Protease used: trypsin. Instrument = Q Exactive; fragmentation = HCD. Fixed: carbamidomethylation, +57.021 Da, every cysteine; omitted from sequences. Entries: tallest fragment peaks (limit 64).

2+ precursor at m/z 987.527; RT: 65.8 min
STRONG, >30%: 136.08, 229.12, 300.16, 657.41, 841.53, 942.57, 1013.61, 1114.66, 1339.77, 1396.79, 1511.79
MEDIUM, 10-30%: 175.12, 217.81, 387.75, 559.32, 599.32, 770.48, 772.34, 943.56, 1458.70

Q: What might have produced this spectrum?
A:
1. IDAYDGPQTATALNAVVVR - 0.90

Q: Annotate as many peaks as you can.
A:
- 136.08: immonium Y
- 175.12: y1
- 229.12: b2
- 300.16: b3
- 657.41: y6
- 770.48: y7
- 841.53: y8
- 942.57: y9
- 1013.61: y10
- 1114.66: y11
- 1339.77: y13
- 1396.79: y14
- 1511.79: y15

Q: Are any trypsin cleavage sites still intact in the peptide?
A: No missed cleavages.

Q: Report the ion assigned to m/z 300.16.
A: The annotation at m/z 300.16 is b3, which stands for the first 3 residues (IDA), charge 1+.

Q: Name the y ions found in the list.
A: y1, y6, y7, y8, y9, y10, y11, y13, y14 and y15.

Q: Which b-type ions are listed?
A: b2 and b3.